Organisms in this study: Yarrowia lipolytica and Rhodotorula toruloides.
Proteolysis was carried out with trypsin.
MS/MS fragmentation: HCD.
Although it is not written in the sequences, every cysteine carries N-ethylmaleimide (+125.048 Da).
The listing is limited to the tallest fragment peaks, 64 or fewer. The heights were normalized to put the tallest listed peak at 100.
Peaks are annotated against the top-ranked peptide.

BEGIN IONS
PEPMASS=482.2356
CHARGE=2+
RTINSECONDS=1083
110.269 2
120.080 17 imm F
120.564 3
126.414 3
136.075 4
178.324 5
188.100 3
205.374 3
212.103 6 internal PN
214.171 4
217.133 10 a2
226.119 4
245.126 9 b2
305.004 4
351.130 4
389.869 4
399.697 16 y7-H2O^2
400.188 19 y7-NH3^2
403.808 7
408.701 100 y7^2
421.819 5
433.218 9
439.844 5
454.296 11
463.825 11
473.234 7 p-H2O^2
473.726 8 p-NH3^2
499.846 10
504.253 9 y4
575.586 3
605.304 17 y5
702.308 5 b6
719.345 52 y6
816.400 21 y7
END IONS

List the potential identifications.
#1 FPNTNQSR	99%

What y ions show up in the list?
y4, y5, y6 and y7.

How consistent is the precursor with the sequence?
The theoretical m/z is 482.2358, which gives an error of -0.4 ppm.

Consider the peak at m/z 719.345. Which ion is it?
m/z 719.345: y6, the last 6 residues (NTNQSR), charge 1+.